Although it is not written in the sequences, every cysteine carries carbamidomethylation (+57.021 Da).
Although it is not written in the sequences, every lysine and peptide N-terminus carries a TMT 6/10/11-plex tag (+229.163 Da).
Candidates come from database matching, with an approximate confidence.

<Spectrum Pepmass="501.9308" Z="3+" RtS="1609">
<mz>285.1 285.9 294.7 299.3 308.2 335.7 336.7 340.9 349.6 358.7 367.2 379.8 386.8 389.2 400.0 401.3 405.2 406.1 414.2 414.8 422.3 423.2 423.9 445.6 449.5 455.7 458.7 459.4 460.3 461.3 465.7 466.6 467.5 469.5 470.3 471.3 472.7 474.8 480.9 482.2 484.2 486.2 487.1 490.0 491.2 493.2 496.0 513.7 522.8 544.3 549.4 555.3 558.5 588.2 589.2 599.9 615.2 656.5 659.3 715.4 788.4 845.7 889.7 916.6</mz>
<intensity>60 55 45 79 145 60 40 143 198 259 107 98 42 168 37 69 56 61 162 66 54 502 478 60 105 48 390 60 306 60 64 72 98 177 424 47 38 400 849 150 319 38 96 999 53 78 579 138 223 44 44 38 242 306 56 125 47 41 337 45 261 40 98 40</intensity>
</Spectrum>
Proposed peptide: HM(ox)TTEAQATIR
Confidence: very strong
PTMs: oxidation on M2; Chemical formula: C59[13C]4H107N18[15N]O21S; Calculated mass: 1502.7714 Da; Precursor error: -0.6 ppm; Cleavages seen: 7 of 10; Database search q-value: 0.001; Source protein: BPI fold-containing family B member 1 (BPIFB1, Q8TDL5); Residues: 132-142; Species: Homo sapiens; Observed mass: 1502.771 Da; Peptide ends: one end was not made by the enzyme
Labelled peaks: 389.2 (y3), 460.3 (y4), 588.2 (y5), 294.7 (y5 2+), 659.3 (y6), 788.4 (y7), 367.2 (b1), 615.2 (b3), 308.2 (b3 2+), 358.7 (b4 2+), 423.2 (b5 2+), 458.7 (b6 2+), 522.8 (b7 2+), 558.5 (b8 2+), 414.2 (b5-H2O 2+), 513.7 (b7-H2O 2+), 599.9 (b9-H2O 2+), 486.2 (a2), 461.3 (y4 iso1), 589.2 (y5 iso1)

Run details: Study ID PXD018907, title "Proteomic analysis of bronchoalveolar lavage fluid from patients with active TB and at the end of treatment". The sample was obtained from Homo sapiens. Conditions of this sample: material: bronchoalveolar lavage fluid supernatant; mixed groups: active TB pretreatment and end of treatment in one TMT set; extract: albumin and IgG depleted, C18 StageTip fractionated peptides; fraction: fraction 2. Protein digestion was performed with trypsin. MS/MS on Orbitrap Fusion Lumos, fragmentation by CID. Expect fragment mass errors of up to 0.5 m/z.